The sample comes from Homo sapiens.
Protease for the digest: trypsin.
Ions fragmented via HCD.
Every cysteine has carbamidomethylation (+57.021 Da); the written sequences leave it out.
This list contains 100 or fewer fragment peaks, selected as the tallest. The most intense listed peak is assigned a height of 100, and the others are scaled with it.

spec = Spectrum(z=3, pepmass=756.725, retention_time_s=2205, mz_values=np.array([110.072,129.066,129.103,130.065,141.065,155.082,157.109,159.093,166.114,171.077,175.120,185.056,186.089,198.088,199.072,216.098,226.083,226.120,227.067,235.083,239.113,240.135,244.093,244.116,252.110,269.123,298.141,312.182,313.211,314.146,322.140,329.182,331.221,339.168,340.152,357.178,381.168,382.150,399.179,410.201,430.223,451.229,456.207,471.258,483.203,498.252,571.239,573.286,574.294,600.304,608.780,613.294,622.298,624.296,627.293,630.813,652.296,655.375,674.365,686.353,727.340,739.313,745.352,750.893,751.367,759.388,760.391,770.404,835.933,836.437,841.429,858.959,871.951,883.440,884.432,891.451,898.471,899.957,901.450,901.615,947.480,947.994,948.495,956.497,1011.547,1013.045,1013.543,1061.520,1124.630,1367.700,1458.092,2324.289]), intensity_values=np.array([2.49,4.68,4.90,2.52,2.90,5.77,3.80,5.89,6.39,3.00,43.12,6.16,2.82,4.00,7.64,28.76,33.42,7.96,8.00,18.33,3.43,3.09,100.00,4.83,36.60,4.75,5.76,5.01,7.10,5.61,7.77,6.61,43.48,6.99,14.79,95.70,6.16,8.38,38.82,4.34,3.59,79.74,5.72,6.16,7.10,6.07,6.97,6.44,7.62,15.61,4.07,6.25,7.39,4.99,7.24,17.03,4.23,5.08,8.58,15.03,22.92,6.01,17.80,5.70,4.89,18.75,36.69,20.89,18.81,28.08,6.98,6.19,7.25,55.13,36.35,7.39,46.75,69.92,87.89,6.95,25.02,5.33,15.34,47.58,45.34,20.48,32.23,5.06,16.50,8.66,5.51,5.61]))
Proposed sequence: NELLGAGIEKVQDPQTEDRR
Confidence: 0.99
Modifications: none
Backbone bonds with an ion: 10 of 19
Protein match: Fizzy-related protein homolog (FZR1, Q9UM11)
Position in protein: 97-116
Protein's organism: Homo sapiens
Precursor neutral mass: 2267.153 Da
Peak annotations: GA internal (129.066); y1-H2O (157.109); y2²⁺ (166.114); y1 (175.120); GAG internal (186.089); a2 (216.098); b2-H2O (226.083); PQ internal (226.120); b2-NH3 (227.067); b2 (244.093); y2-H2O (313.211); a3 (329.182); y2 (331.221); b3-H2O (339.168); b3-NH3 (340.152); b3 (357.178); y7²⁺ (451.229); PQTE internal (456.207); KVQD internal (471.258); PQTED internal (571.239); y10-H2O²⁺ (613.294); y10²⁺ (622.298); y11²⁺ (686.353); PQTEDR internal (727.340); y14²⁺ (835.933); y14²⁺ M+1 (836.437); y7-H2O (883.440); y7-NH3 (884.432); y16-NH3²⁺ (891.451); y16²⁺ (899.957); y7 (901.450); y17-NH3²⁺ (947.994); y17²⁺ (956.497); y18²⁺ (1013.045); y18²⁺ M+1 (1013.543); b11 (1124.630)